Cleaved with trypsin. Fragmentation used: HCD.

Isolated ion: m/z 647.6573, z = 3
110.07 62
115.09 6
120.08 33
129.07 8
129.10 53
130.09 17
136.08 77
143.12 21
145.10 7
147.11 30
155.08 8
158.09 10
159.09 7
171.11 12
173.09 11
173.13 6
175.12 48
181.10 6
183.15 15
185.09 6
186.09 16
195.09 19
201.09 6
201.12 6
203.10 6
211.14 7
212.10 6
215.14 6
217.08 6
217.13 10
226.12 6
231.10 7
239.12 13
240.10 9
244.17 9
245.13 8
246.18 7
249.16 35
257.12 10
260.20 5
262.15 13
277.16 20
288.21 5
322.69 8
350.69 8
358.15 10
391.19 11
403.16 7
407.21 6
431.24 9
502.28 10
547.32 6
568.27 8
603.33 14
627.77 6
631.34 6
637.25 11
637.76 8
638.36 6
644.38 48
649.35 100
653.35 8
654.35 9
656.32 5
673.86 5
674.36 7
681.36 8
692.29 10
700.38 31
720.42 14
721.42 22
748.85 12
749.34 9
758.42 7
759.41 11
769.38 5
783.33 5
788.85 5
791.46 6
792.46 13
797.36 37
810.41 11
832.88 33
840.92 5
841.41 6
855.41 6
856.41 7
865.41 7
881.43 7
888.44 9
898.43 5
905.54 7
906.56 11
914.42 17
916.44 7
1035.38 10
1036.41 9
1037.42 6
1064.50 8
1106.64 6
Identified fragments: 175.12 y1, 288.21 y2, 547.32 y5, 644.38 y6, 322.69 y6++, 759.41 y7, 888.44 y8, 239.12 b2, 568.27 b5, 681.36 b6, 810.41 b7, 881.43 b8, 158.09 y1-NH3, 110.07 imm. H
Proposed peptide: THTVELEATAEDPGTTLR 99%
Chemical formula: C81H133N23O32
Theoretical neutral mass: 1939.9487 Da
Intensity explained: 19%
Cleavages seen: 11 of 17
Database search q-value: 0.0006
Specificity: one end was not made by the enzyme